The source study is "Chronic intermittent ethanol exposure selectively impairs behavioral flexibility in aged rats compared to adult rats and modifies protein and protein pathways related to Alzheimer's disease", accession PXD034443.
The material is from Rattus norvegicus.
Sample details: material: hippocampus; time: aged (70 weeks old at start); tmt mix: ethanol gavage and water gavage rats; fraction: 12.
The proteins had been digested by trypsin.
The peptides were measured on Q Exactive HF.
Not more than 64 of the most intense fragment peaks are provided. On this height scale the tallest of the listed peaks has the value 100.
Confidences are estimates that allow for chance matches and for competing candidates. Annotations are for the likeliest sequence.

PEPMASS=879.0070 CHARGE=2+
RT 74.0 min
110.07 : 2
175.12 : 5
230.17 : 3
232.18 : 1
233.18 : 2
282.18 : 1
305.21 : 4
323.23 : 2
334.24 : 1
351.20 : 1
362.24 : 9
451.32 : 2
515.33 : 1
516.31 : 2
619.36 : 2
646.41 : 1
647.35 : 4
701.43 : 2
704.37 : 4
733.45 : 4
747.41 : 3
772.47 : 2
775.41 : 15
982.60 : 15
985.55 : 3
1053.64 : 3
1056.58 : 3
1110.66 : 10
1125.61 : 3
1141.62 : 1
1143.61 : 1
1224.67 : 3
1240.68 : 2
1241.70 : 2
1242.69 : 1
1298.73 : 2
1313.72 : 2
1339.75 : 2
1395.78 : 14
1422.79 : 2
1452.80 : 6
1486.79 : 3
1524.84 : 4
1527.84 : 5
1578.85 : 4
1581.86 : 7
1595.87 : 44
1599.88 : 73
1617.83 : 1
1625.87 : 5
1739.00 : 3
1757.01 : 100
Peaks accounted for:
ion	m/z
y(1)	175.12
int APL	282.18
cleaved tag	305.21
a(1)	334.24
b(1)	362.24
y(5)	515.33
b(3)	516.31
a(4)	619.36
b(4)	647.35
y(7)	701.43
b(5)	704.37
a(6)	747.41
y(8)	772.47
b(6)	775.41
y(10)	982.60
b(8)	985.55
y(11)	1053.64
b(9)	1056.58
y(12)	1110.66
b(10)-H2O	1125.61
b(10)	1143.61
b(11)-H2O	1224.67
y(13)	1241.70
b(11)	1242.69
y(14)	1298.73
b(12)	1313.72
y(15)	1395.78
p	1757.01
Putative IDs:
  [+304.2071]-GPGMGAPLASVAVVAR - 99%
Elemental formula: C71[13C]7H134N20[15N]2O21S | Monoisotopic mass: 1755.9990 Da | Error: +0.2 ppm | Explained intensity: 55% | Bond coverage: 12 of 15 | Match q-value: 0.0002 | Source protein: tRNA N6-adenosine threonylcarbamoyltransferase (Osgep, Q9WVS2) | Species: Rattus norvegicus | Precursor neutral mass: 1755.999 Da